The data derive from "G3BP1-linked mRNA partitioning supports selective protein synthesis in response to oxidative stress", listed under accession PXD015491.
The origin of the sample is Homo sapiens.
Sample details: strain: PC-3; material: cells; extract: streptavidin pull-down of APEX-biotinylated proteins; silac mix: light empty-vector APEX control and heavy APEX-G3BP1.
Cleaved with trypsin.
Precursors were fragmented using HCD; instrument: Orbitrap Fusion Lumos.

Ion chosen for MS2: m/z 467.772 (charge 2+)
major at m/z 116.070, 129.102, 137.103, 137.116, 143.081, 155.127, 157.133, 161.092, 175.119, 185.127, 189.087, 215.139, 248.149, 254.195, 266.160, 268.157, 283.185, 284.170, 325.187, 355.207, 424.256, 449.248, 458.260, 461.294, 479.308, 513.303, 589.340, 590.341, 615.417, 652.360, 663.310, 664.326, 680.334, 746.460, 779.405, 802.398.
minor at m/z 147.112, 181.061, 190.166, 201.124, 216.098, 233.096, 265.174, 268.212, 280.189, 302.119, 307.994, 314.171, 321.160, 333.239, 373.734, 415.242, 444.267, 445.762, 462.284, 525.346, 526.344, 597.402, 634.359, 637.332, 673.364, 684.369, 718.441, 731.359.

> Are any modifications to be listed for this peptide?
Affirmative: a heavy SILAC label on K4 and a heavy SILAC label on K8.

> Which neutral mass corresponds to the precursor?
933.529 Da = 2 × (m/z − 1.00728).

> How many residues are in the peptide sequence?
It has 8 residues.

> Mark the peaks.
155.127 (y1 +K[+8.0142]) | 283.185 (y2 +Q) | 479.308 (y4 +PV) | 615.417 (y5 +K[+8.0142]) | 746.460 (y6 +M) | 373.734 (y6++) | 424.256 (y7++ +T) | 189.087 (b2 +ST) | 652.360 (b6) | 137.116 (y1-H2O) | 265.174 (y2-H2O) | 266.160 (y2-NH3) | 461.294 (y4-H2O) | 462.284 (y4-NH3) | 302.119 (b3-H2O) | 634.359 (b6-H2O) | 161.092 (a2) | 325.187 (PVQ internal) | 333.239 (K[+8.0142]PV internal)

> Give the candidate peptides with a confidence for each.
STMK[+8.0142]PVQK[+8.0142]
Confidence in the match: confident
Other candidates: none close

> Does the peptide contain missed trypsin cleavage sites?
Missed cleavages: none.

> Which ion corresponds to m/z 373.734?
The signal at m/z 373.734 is annotated y6++: the last 6 residues (MKPVQK), charge 2+.

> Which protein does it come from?
Endoplasmic reticulum chaperone BiP (HSPA5, P11021), residues 337 to 344.

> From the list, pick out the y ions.
y1, y2, y4, y5, y6 and y7.